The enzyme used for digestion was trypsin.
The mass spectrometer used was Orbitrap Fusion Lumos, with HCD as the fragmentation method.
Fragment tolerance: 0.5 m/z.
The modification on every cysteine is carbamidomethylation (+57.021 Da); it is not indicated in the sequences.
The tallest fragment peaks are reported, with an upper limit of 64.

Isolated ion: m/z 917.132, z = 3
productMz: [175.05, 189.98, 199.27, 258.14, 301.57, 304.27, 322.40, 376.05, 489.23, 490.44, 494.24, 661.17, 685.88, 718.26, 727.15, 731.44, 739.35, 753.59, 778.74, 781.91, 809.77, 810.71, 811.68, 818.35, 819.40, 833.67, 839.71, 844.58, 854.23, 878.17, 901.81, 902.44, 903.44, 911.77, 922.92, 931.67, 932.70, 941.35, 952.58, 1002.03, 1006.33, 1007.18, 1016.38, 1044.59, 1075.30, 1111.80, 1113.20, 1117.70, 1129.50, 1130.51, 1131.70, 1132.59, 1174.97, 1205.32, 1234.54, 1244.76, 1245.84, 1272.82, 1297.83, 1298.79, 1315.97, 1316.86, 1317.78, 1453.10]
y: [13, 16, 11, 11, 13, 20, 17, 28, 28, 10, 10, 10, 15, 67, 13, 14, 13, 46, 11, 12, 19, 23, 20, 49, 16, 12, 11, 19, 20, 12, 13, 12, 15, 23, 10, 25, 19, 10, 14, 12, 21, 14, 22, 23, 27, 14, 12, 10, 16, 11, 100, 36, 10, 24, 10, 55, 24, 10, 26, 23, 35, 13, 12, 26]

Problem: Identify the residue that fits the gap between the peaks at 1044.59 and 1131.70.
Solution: The peaks are 87.11 apart, matching serine (S) with residue mass 87.03.

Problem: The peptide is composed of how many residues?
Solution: The peptide is 24 residues long.

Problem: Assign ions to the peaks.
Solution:
y1+: 175.05
y2+: 304.27
y6+: 731.44
y7+: 818.35
y8+: 931.67
y9+: 1044.59
y10+: 1131.70
y11+: 1244.76
y12+: 1315.97
y13++: 727.15
y18++: 1006.33
b1+: 189.98
b3+: 376.05
b4+: 489.23
b6+: 739.35
b7+: 902.44
b9+: 1129.50
b12++: 718.26
b13++: 753.59
b15-H2O++: 844.58
b11+ or y12-H2O+: 1297.83
y7+ M+1: 819.40
y8+ M+1: 932.70
b9+ M+1: 1130.51
y10+ M+1: 1132.59
y11+ M+1: 1245.84
y12+ M+1: 1316.86

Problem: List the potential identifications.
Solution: (+42.01)-M(+15.99)EGLLHYINPAHAISLLSALNEER, 0.99

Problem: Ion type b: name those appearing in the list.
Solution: b1, b3, b4, b6, b7, b9, b12 and b13.